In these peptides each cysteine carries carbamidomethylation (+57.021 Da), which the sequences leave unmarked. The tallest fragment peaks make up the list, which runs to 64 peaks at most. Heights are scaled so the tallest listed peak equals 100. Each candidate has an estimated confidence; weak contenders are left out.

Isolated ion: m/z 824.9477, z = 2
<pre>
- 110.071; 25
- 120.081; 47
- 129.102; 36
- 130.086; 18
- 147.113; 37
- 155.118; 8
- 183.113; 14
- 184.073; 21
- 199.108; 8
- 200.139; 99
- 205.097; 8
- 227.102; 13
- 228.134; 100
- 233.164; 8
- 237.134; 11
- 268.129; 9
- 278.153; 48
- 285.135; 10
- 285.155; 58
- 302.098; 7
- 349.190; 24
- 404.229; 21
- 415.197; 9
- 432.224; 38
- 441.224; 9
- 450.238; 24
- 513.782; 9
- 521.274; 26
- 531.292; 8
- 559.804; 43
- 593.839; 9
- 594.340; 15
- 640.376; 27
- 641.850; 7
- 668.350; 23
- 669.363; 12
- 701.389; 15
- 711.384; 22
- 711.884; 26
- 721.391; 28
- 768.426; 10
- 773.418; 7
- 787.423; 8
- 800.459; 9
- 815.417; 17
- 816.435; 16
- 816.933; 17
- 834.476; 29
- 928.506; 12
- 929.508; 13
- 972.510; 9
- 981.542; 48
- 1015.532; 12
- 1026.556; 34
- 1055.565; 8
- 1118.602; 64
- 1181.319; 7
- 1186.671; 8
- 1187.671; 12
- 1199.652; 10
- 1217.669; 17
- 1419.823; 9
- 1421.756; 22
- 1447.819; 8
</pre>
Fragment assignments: {"147.113": "y1 +K", "278.153": "y2 +M", "349.190": "y3 +A", "450.238": "y4 +T", "521.274": "y5 +A", "721.391": "y7 +SI", "834.476": "y8 +L", "981.542": "y9 +F", "1118.602": "y10 +H", "559.804": "y10(2+)", "1217.669": "y11 +V", "1421.756": "y13 +GF", "711.384": "y13(2+)", "228.134": "b2 +NI", "285.155": "b3 +G", "432.224": "b4 +F", "531.292": "b5 +V", "668.350": "b6 +H", "815.417": "b7 +F", "928.506": "b8 +L", "1015.532": "b9 +S", "1199.652": "b11 +IA", "129.102": "y1-18", "130.086": "y1-17", "268.129": "b3-17", "415.197": "b4-17", "641.850": "b12-18(2+)", "200.139": "a2", "404.229": "a4", "787.423": "a7", "816.435": "precursor-17(2+)", "205.097": "int GF", "237.134": "int VH", "285.135": "int HF", "441.224": "int GFVH", "110.071": "immonium H", "120.081": "immonium F", "711.884": "y13(2+) isotope", "816.933": "precursor-17(2+) isotope", "929.508": "b8 isotope"}
Candidates, best first:
* NIGFVHFLSIATAMK, 0.99
Monoisotopic mass: 1647.8807 Da; Precursor mass error: +0.1 ppm; Matched intensity: 79%; Bonds covered: 13 of 14; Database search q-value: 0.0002; From protein: Rna-binding protein nrd1 (A0A0F7SMR7); Observed mass: 1647.881 Da; Order not fixed by the main ion series: N1-I2

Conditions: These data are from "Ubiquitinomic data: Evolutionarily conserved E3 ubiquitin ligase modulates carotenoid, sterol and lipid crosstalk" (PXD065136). Organism of origin: Phaffia rhodozyma. Digested with trypsin. Instrument and fragmentation method: Q Exactive HF-X, HCD.